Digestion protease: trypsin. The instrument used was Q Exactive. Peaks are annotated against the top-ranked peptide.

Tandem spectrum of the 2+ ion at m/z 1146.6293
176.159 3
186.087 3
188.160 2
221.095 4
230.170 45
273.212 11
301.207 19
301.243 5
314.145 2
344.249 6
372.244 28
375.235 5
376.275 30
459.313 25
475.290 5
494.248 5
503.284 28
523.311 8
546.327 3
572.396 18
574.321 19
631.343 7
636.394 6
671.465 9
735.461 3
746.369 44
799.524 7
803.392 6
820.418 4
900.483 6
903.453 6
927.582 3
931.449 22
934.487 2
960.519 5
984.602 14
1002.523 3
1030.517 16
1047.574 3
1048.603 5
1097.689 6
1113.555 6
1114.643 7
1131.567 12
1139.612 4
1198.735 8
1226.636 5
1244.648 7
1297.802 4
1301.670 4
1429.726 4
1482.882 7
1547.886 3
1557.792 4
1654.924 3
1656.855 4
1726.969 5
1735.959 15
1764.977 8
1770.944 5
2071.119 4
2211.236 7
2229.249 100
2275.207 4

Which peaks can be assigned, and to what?
int(GQ) = 186.087, intact tag = 230.170, a1+ = 273.212, b1+ = 301.207, int(GQQ) = 314.145, a2+ = 344.249, b2+ = 372.244, y1+ = 376.275, y2-CH4SO+ = 459.313, a3+ = 475.290, b3+ = 503.284, y2+ = 523.311, a4+ = 546.327, y3-CH4SO+ = 572.396, b4+ = 574.321, b5+ = 631.343, y3+ = 636.394, y4-CH4SO+ = 671.465, y4+ = 735.461, b6+ = 746.369, y5-CH4SO+ = 799.524, b7+ = 803.392, a8+ = 903.453, y6-CH4SO+ = 927.582, b8+ = 931.449, y7-CH4SO+ = 984.602, a9+ = 1002.523, b9+ = 1030.517, y7+ = 1048.603, y8-CH4SO+ = 1097.689, b10-H2O+ = 1113.555, b10+ = 1131.567, y9-CH4SO+ = 1198.735, b11-H2O+ = 1226.636, b11+ = 1244.648, y10-CH4SO+ = 1297.802, b12+ = 1301.670, b13+ = 1429.726, y12-CH4SO+ = 1482.882, b14+ = 1557.792, y14-CH4SO+ = 1654.924, b15+ = 1656.855

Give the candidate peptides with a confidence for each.
[+229.1629]-AAMAGDGQVTLGQQVIM[+15.9949]K[+229.1629] (0.99)